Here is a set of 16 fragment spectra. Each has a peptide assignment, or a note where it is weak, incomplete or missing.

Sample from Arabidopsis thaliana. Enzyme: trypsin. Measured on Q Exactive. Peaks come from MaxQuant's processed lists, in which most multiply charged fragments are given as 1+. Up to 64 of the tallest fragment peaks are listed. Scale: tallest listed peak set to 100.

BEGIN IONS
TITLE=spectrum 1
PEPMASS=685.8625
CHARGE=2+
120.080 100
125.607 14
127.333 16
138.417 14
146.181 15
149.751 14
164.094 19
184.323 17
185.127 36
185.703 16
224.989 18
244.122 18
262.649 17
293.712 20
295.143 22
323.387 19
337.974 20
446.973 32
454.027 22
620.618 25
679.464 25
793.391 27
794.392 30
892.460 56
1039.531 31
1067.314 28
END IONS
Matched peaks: [(793.391, "y7"), (892.460, "y8"), (1039.531, "y9"), (185.127, "b2"), (120.080, "F immonium")]
Leading candidate: IAFFVESLTSEK, probability 90%
PTMs: none
Monoisotopic mass: 1369.7129 Da
Precursor error: -1.8 ppm
Bonds covered: 4 of 11
Taxon: Arabidopsis thaliana
Order taken from the database: I1-A2, E6-K12

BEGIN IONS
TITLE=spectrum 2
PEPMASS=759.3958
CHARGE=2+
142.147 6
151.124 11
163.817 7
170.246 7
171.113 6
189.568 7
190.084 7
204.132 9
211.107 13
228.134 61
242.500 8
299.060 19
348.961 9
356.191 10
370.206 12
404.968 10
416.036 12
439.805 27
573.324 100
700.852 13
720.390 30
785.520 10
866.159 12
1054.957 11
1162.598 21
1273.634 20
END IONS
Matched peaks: [(573.324, "y5"), (720.390, "y6"), (1162.598, "y10"), (228.134, "b2"), (356.191, "b3"), (1273.634, "y11-NH3"), (700.852, "y12-H2O++"), (211.107, "b2-NH3"), (370.206, "int. QQL")]
Leading candidate: VQQLEAEFPSIEK, probability 90%
PTMs: none
Monoisotopic mass: 1516.7773 Da
Precursor error: -0.2 ppm
Bonds covered: 4 of 12
Order taken from the database: V1-Q2, L4-E7, P9-K13

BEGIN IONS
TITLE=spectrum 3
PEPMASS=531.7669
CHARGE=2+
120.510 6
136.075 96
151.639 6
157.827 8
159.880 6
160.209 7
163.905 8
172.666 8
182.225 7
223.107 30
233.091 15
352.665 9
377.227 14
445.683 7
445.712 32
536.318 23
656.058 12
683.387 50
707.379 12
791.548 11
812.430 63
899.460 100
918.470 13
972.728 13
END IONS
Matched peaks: [(536.318, "y4"), (683.387, "y5"), (812.430, "y6"), (899.460, "y7"), (233.091, "b2-H2O"), (223.107, "a2"), (136.075, "Y immonium")]
Leading candidate: YSEFLTFR, probability 99%
PTMs: none
Monoisotopic mass: 1061.5182 Da
Precursor error: +1.0 ppm
Bonds covered: 4 of 7
Order taken from the database: L5-R8

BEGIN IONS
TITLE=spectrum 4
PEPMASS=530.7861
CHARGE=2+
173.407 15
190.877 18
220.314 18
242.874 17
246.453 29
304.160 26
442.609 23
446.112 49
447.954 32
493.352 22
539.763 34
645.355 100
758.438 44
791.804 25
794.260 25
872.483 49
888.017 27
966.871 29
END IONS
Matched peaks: [(304.160, "y2"), (645.355, "y5"), (758.438, "y6"), (872.483, "y7")]
Leading candidate: STNILLDER, probability 99%
PTMs: none
Monoisotopic mass: 1059.5560 Da
Precursor error: +1.5 ppm
Bonds covered: 4 of 8
Order taken from the database: S1-T2, L5-D7, E8-R9

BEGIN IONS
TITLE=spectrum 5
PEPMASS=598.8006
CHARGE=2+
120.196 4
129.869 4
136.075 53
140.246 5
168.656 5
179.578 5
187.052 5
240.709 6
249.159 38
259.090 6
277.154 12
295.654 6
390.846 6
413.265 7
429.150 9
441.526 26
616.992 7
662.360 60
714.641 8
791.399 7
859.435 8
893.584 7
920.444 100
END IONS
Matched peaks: [(662.360, "y5"), (791.399, "y6"), (920.444, "y7"), (277.154, "b2"), (249.159, "a2"), (259.090, "int. EE"), (136.075, "Y immonium")]
Leading candidate: YIEEPLYNR, probability 90%
PTMs: none
Monoisotopic mass: 1195.5873 Da
Precursor error: -0.6 ppm
Bonds covered: 3 of 8
Order taken from the database: Y1-I2, P5-R9

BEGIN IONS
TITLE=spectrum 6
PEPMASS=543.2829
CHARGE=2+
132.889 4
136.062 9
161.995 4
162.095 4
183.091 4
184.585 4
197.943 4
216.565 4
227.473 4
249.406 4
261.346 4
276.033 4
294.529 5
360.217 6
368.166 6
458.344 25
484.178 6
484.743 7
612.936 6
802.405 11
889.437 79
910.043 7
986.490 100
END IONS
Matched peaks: [(802.405, "y6"), (889.437, "y7"), (986.490, "y8"), (484.743, "y8-H2O++")]
Leading candidate: VPSEQEQLR, probability 90%
PTMs: none
Monoisotopic mass: 1084.5513 Da
Precursor error: -0.0 ppm
Bonds covered: 3 of 8
Taxon: Arabidopsis thaliana
Order taken from the database: E4-R9

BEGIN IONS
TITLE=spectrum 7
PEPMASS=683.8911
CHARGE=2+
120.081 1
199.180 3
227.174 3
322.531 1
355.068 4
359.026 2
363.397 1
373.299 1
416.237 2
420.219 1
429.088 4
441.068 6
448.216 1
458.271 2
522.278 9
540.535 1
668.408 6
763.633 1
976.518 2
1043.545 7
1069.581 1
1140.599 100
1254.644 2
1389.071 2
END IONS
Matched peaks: [(458.271, "y4"), (668.408, "y6"), (416.237, "y7++"), (1043.545, "y9"), (522.278, "y9++"), (1140.599, "y10"), (227.174, "b2"), (199.180, "a2")]
Leading candidate: LLPPDYPIPSVR, probability 90%
PTMs: none
Monoisotopic mass: 1365.7656 Da
Precursor error: +1.5 ppm
Bonds covered: 5 of 11
Order taken from the database: P4-D5, P7-I8, P9-R12

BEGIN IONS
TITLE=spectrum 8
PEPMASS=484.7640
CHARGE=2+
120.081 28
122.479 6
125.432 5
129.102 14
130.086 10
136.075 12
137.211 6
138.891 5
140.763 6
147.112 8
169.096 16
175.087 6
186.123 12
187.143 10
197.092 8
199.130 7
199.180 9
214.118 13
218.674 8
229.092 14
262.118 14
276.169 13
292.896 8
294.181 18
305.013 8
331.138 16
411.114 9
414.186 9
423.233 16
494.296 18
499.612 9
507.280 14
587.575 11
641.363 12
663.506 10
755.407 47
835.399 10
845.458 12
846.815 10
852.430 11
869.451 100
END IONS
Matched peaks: [(147.112, "y1"), (294.181, "y2"), (494.296, "y4"), (641.363, "y5"), (755.407, "y6"), (869.451, "y7"), (214.118, "b2"), (129.102, "y1-H2O"), (130.086, "y1-NH3"), (276.169, "y2-H2O"), (852.430, "y7-NH3"), (197.092, "b2-NH3"), (186.123, "a2"), (229.092, "int. NN"), (262.118, "int. NF"), (120.081, "F immonium")]
Leading candidate: VNNFSLFK, probability 99%
PTMs: none
Monoisotopic mass: 967.5127 Da
Precursor error: +0.8 ppm
Bonds covered: 6 of 7
Order taken from the database: S5-L6

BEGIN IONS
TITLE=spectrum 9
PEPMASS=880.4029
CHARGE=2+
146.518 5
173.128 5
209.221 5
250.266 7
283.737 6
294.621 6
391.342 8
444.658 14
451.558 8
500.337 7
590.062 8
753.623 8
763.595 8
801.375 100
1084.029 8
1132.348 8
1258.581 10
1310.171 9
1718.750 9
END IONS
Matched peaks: [(801.375, "y8"), (1258.581, "y12"), (173.128, "a2")]
Leading candidate: TVDGETENLPNGDSSPK, probability 60%

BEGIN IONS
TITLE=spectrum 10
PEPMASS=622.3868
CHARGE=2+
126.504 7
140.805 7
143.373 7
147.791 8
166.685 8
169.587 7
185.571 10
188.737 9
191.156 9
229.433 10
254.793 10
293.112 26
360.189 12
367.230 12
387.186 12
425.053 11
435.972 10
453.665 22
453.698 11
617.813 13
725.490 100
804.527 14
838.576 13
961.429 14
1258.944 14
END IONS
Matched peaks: [(725.490, "y7"), (838.576, "y8"), (293.112, "b2")]
Leading candidate: EYLLPVGLVLK, probability 90%
PTMs: none
Monoisotopic mass: 1242.7588 Da
Precursor error: +0.2 ppm
Bonds covered: 3 of 10
Order taken from the database: E1-Y2, P5-K11

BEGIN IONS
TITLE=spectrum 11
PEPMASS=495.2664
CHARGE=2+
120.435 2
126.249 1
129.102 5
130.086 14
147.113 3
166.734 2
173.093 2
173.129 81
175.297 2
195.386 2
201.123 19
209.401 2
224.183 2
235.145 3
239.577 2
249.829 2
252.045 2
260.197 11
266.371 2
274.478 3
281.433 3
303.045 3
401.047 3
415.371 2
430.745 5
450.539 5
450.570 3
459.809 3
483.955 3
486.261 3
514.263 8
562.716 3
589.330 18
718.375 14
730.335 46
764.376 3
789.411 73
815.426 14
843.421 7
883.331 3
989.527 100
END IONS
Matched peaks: [(147.113, "y1"), (260.197, "y2"), (589.330, "y5"), (718.375, "y6"), (789.411, "y7"), (201.123, "b2"), (730.335, "b7"), (843.421, "b8"), (129.102, "y1-H2O"), (130.086, "y1-NH3"), (173.129, "a2"), (815.426, "a8"), (486.261, "precursor-H2O++"), (989.527, "precursor")]
Leading candidate: SLAETNNLK, probability 99%
PTMs: none
Monoisotopic mass: 988.5189 Da
Precursor error: -0.7 ppm
Bonds covered: 5 of 8
Order taken from the database: S1-L2, T5-N7

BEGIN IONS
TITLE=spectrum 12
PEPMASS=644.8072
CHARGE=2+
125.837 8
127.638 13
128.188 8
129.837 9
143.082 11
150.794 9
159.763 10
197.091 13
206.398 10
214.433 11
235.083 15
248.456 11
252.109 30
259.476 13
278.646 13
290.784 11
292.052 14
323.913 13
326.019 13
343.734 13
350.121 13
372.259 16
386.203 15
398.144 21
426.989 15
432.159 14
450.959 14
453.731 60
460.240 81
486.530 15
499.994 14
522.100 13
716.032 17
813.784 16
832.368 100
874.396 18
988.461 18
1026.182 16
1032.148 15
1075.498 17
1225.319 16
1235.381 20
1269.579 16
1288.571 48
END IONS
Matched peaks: [(460.240, "y4"), (832.368, "y8"), (988.461, "y10"), (1075.498, "y11"), (143.082, "b2")]
Leading candidate: AAASGVDGAEPESK, probability 90%
PTMs: none
Monoisotopic mass: 1287.5943 Da
Precursor error: +4.3 ppm
Bonds covered: 5 of 13
Taxon: Arabidopsis thaliana
Order taken from the database: G5-V6, D7-E10, P11-K14

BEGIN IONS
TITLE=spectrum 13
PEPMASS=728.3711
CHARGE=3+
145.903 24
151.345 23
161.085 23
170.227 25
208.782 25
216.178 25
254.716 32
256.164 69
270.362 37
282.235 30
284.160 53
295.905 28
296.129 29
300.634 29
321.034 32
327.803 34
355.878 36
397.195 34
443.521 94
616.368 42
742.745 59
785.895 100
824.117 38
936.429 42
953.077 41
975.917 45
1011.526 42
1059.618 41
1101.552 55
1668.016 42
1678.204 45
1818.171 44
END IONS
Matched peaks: [(616.368, "y6"), (1101.552, "y11"), (785.895, "y15++"), (284.160, "b3"), (256.164, "a3")]
Leading candidate: [Acetyl]-AGIVTEPWSVAENGNPSITAK, probability 60%

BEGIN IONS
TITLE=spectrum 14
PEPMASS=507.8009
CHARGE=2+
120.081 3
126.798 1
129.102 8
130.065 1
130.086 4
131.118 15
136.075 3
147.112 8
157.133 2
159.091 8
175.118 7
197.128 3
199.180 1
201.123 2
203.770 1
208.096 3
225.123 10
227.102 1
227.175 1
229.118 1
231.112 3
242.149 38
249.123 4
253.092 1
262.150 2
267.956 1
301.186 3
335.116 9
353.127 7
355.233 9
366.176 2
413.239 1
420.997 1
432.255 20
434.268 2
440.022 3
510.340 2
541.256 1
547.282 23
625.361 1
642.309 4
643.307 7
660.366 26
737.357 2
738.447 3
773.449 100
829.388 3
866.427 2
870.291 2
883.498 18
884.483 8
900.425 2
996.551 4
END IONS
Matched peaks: [(175.118, "y1"), (262.150, "y2"), (432.255, "y4"), (547.282, "y5"), (660.366, "y6"), (773.449, "y7"), (242.149, "b2"), (355.233, "b3"), (883.498, "y8-H2O"), (884.483, "y8-NH3"), (225.123, "b2-NH3"), (199.180, "int. LL-CO"), (201.123, "int. LD-CO"), (227.175, "int. LL"), (229.118, "int. LD"), (413.239, "int. LLDA")]
Leading candidate: LQLLDAVSR, probability 99%
PTMs: none
Monoisotopic mass: 1013.5869 Da
Precursor error: +0.3 ppm
Bonds covered: 6 of 8
Order taken from the database: L1-Q2, A6-V7

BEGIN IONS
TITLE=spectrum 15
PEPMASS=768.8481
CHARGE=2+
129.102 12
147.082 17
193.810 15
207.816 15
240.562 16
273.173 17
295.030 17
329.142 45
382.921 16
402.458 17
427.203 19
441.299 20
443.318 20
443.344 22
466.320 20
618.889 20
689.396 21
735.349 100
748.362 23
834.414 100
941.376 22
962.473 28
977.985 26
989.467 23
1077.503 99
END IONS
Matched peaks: [(735.349, "y7"), (834.414, "y8"), (962.473, "y9"), (1077.503, "y10"), (329.142, "b3"), (129.102, "y1-H2O")]
Leading candidate: VNDMDQVSEASDVK, probability 90%
PTMs: none
Monoisotopic mass: 1535.6774 Da
Precursor error: +2.8 ppm
Bonds covered: 5 of 13
Order taken from the database: V1-D3, S8-K14

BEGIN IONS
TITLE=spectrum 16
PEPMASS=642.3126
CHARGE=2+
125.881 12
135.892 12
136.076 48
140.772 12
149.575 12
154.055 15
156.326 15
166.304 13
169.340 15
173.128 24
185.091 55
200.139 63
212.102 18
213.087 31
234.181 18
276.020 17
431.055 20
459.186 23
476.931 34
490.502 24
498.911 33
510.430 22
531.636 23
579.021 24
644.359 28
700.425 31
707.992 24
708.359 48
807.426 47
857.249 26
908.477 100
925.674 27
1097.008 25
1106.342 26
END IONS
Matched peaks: [(708.359, "y6"), (807.426, "y7"), (908.477, "y8"), (213.087, "b2"), (644.359, "y6-CH4SO"), (459.186, "b4-H2O"), (185.091, "a2"), (136.076, "Y immonium")]
Leading candidate: DPYTVAM[Oxidation]TLEK, probability 90%
PTMs: oxidation on M7
Monoisotopic mass: 1282.6115 Da
Precursor error: -0.7 ppm
Bonds covered: 4 of 10
Order taken from the database: D1-P2, A6-K11